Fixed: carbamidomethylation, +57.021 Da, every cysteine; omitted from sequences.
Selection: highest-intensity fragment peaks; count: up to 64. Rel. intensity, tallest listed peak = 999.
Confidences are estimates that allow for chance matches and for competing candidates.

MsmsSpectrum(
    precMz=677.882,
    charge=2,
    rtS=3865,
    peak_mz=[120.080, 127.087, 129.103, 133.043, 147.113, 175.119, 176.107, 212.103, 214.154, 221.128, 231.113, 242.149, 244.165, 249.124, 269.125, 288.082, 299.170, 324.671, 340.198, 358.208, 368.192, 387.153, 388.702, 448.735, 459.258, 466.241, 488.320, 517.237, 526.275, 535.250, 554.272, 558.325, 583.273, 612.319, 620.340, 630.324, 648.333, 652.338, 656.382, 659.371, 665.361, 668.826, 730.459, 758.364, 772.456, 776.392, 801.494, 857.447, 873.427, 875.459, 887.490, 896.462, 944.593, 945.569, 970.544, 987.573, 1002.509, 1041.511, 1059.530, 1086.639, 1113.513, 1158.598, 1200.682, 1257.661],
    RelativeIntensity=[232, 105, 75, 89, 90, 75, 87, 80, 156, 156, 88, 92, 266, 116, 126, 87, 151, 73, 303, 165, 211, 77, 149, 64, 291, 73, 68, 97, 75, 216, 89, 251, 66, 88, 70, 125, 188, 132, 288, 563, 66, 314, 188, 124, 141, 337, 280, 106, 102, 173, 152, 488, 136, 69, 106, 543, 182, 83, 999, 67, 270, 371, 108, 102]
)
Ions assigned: [(175.119, "y1"), (488.320, "y4"), (730.459, "y6"), (801.494, "y7"), (987.573, "y8"), (1086.639, "y9"), (1200.682, "y11"), (212.103, "b3"), (269.125, "b4"), (368.192, "b5"), (554.272, "b6"), (358.208, "y3-NH3"), (970.544, "y8-NH3"), (127.087, "a2"), (340.198, "a5"), (526.275, "a6")]
Top candidate: GPGGVWAAK(carb)LISR
P(correct): 85%
Other contenders: none found
Modifications: carbamylation on K9
Formula: C61H99N19O16
Calculated mass: 1353.7517 Da
Backbone bonds with an ion: 8 of 12
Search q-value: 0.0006
Source protein: Serum amyloid A-4 protein (SAA4, P35542)
Position in protein: 66-78
Organism: Homo sapiens
Measured neutral mass: 1353.749 Da
Order not shown by the fragments: G1-P2, A8-K9, L10-S12

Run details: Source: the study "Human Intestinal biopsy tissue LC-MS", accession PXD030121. In terms of species, the sample is from Homo sapiens. Recorded for this sample: material: colon biopsy tissue; clinical group: severe ulcerative colitis; treatment: none (no infliximab history). The protein sample was treated with trypsin for digestion. Instrument: Orbitrap Exploris 480; fragmentation: HCD.